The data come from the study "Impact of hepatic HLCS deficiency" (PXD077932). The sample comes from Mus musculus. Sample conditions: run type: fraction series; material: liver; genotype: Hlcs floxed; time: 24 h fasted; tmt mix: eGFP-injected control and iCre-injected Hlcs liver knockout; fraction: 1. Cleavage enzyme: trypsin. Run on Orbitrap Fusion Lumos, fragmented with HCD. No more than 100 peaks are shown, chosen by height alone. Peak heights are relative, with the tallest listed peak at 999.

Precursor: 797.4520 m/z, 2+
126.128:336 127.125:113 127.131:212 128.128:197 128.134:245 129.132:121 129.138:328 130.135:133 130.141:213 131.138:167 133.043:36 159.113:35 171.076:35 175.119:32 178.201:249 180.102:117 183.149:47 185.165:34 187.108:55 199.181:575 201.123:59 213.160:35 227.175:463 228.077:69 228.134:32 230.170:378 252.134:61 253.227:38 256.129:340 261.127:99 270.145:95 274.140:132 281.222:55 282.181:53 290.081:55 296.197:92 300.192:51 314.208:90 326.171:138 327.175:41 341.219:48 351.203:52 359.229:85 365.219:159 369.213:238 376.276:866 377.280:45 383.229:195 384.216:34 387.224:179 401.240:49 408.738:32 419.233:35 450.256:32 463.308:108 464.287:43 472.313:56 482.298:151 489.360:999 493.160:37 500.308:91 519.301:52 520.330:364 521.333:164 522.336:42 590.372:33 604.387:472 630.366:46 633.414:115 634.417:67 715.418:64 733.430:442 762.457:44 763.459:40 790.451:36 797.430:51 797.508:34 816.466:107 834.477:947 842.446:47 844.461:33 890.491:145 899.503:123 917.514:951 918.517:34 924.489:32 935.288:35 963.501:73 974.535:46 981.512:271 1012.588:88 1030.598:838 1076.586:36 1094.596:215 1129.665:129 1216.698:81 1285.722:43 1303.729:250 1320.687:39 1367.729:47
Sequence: IISSVIM[+15.9949]TEDIK[+229.1629] (confident, 99%)
PTMs: oxidation on M7 and a TMT 6/10/11-plex tag on K12; Precursor mass error: -0.2 ppm; Share of listed intensity explained: 77%; Bond coverage: 10 of 11; Taxon: Mus musculus; Observed mass: 1592.889 Da; Order not shown by the fragments: none
Fragment annotation:
  489.360 y2
  917.514 y6-64
  834.477 y5
  376.276 y1
  1030.598 y7-64
  199.181 a2
  604.387 y3
  227.175 b2
  733.430 y4
  230.170 whole tag
  256.129 internal SSV-18
  126.128 reporter
  129.138 reporter
  981.512 y6
  1303.729 y10-64
  128.134 reporter
  1094.596 y7
  130.141 reporter
  127.131 reporter
  128.128 reporter
  383.229 b4-18
  387.224 internal ISSV
  131.138 reporter
  482.298 b5-18
  130.135 reporter
  274.140 internal SSV
  1129.665 y8-64
  129.132 reporter
  127.125 reporter
  816.466 y5-18
  261.127 internal IM[+15.9949]
  296.197 b3-18
  500.308 b5
  314.208 b3
  1216.698 y9-64
  963.501 y6-18
  715.418 y4-18
  201.123 internal IS
  472.313 a5
  187.108 internal SV
  282.181 internal SVI-18
  300.192 internal SVI
  401.240 b4
  1367.729 y10
  377.280 y1 13C
  493.160 internal M[+15.9949]TED
  1076.586 y7-18
  159.113 internal SV-28
  213.160 internal VI
  918.517 y6-64 13C
  185.165 internal VI-28